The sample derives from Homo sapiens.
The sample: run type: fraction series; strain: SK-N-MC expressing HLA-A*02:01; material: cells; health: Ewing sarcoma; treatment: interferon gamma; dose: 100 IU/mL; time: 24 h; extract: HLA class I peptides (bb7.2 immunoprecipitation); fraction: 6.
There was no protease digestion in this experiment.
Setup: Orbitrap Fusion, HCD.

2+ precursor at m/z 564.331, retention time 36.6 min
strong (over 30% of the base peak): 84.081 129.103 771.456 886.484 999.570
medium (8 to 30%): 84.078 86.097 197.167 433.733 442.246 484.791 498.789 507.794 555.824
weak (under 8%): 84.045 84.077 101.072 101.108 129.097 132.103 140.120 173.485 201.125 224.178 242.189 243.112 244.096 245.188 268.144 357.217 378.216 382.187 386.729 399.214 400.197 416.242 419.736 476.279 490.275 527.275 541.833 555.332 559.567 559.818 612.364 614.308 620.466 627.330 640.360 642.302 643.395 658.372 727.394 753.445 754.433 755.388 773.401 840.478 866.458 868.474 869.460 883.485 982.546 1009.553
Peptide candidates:
#1 KLDQRNQLL | 99%
PTMs: none | Calculated mass: 1126.6459 Da | Intensity explained: 64% | Backbone bonds with an ion: 7 of 8 | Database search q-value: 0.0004 | Taxon: Homo sapiens | Measured neutral mass: 1126.647 Da | Order not shown by the fragments: R5-N6
Peak assignments:
| m/z | ion |
|---|---|
| 132.103 | y1 |
| 245.188 | y2 |
| 643.395 | y5 |
| 771.456 | y6 |
| 886.484 | y7 |
| 999.570 | y8 |
| 242.189 | b2 |
| 357.217 | b3 |
| 378.216 | b6++ |
| 883.485 | b7 |
| 442.246 | b7++ |
| 498.789 | b8++ |
| 754.433 | y6-NH3 |
| 868.474 | y7-H2O |
| 869.460 | y7-NH3 |
| 982.546 | y8-NH3 |
| 224.178 | b2-H2O |
| 866.458 | b7-NH3 |
| 433.733 | b7-NH3++ |
| 490.275 | b8-NH3++ |
| 101.108 | a1 |
| 555.332 | precursor-H2O++ |
| 555.824 | precursor-NH3++ |
| 243.112 | NQ internal |
| 244.096 | DQ internal |
| 399.214 | QRN internal |
| 400.197 | DQR internal |
| 527.275 | QRNQ internal |
| 84.045 | immonium Q-NH3 |
| 84.081 | immonium K-NH3 |
| 86.097 | immonium L/I |
| 101.072 | immonium Q |